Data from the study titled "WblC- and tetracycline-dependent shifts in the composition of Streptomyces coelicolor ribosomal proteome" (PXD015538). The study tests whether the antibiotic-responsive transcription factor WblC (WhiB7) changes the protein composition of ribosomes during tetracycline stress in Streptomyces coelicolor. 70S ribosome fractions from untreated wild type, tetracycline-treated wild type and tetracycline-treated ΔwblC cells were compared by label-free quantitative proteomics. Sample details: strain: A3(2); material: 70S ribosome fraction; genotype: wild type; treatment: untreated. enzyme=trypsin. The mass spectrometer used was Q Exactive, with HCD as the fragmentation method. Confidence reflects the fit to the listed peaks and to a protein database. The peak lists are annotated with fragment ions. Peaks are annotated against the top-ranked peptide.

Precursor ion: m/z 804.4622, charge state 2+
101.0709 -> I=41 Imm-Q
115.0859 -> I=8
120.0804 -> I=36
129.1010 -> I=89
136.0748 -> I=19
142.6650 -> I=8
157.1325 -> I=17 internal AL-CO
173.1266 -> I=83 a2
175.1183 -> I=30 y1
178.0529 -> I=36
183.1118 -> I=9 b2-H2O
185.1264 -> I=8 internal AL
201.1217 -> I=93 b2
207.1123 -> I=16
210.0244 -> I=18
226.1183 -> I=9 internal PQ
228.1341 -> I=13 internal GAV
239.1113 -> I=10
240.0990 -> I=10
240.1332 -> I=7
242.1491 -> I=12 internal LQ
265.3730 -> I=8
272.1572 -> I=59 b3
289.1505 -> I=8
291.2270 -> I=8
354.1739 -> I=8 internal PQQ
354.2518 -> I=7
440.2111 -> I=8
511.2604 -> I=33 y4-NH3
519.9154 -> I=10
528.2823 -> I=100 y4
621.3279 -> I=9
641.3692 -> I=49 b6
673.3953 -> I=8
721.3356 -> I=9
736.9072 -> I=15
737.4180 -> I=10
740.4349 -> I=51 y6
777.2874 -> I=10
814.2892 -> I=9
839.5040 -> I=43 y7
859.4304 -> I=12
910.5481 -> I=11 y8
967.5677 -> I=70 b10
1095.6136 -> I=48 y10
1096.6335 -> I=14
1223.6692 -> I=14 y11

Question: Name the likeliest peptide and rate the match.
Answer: TVALQQGAVVLPQQR - 0.99

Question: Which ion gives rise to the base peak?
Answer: The ion y4 gives the peak at m/z 528.2823; it corresponds to the last 4 residues (PQQR), charge 1+.

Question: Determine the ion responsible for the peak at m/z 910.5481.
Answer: Identity of m/z 910.5481: y8 - the last 8 residues (AVVLPQQR), charge 1+.

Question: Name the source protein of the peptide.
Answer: Integral membrane protein (SCO7001, Q9KZF2), residues 330 to 344.